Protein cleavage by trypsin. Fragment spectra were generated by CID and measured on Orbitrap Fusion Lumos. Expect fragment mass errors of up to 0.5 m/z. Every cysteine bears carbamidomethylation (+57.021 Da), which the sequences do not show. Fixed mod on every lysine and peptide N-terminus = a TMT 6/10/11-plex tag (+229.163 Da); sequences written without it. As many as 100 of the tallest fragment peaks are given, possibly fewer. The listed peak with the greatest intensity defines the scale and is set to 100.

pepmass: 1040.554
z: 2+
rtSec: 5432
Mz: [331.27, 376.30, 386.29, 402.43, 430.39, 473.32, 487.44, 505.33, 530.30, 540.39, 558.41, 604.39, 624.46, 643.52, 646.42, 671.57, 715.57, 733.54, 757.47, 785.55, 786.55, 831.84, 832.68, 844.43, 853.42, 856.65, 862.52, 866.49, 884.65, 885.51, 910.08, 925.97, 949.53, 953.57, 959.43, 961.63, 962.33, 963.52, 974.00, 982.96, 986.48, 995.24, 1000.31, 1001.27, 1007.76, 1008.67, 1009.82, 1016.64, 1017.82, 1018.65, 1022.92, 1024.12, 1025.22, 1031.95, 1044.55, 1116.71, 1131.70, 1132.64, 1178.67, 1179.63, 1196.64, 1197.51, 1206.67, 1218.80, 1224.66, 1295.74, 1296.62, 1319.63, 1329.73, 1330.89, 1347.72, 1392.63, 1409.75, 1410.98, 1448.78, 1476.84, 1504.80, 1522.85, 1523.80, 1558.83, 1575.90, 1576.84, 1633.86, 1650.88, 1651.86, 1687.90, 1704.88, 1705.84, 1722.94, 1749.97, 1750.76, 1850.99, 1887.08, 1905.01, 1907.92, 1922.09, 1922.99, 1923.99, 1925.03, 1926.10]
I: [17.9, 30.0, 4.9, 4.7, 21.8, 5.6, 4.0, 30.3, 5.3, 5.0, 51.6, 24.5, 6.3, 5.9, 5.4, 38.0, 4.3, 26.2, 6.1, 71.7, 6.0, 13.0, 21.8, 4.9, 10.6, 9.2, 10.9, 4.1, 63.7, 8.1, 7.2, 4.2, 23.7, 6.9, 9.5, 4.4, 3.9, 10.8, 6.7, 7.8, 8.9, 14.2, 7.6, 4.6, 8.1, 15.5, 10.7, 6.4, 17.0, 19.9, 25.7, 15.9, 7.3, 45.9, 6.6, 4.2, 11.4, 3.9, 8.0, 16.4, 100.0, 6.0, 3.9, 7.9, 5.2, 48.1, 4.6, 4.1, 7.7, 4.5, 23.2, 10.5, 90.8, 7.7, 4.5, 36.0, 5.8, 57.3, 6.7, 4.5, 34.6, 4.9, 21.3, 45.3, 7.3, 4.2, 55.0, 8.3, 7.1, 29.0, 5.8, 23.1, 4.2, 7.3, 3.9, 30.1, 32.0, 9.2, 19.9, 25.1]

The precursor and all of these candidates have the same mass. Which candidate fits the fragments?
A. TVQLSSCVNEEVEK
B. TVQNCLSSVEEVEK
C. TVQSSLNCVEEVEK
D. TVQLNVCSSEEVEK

D (TVQLNVCSSEEVEK).

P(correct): 99%
Labelled peaks:
b(1): 331.27
y(1): 376.30
a(2): 402.43
b(2): 430.39
y(2)-H2O: 487.44
y(2): 505.33
b(3)-H2O: 540.39
b(3): 558.41
y(3): 604.39
a(4): 643.52
b(4): 671.57
y(4)-H2O: 715.57
y(4): 733.54
a(5): 757.47
b(5): 785.55
b(5) isotope: 786.55
y(5)-H2O: 844.43
a(6): 856.65
y(5): 862.52
b(6): 884.65
b(6) isotope: 885.51
y(6): 949.53
a(7): 1016.64
y(7)-H2O: 1018.65
precursor-H2O^2: 1031.95
b(7): 1044.55
b(8): 1131.70
b(8) isotope: 1132.64
y(8)-H2O: 1178.67
y(8)-NH3: 1179.63
y(8): 1196.64
y(8) isotope: 1197.51
b(9): 1218.80
y(9): 1295.74
y(9) isotope: 1296.62
b(10)-H2O: 1329.73
b(10)-H2O isotope: 1330.89
b(10): 1347.72
y(10)-NH3: 1392.63
y(10): 1409.75
a(11): 1448.78
b(11): 1476.84
y(11)-H2O: 1504.80
y(11): 1522.85
y(11) isotope: 1523.80
b(12)-NH3: 1558.83
b(12): 1575.90
b(12) isotope: 1576.84
y(12)-NH3: 1633.86
y(12): 1650.88
y(12) isotope: 1651.86
b(13)-NH3: 1687.90
b(13): 1704.88
b(13) isotope: 1705.84
y(13): 1749.97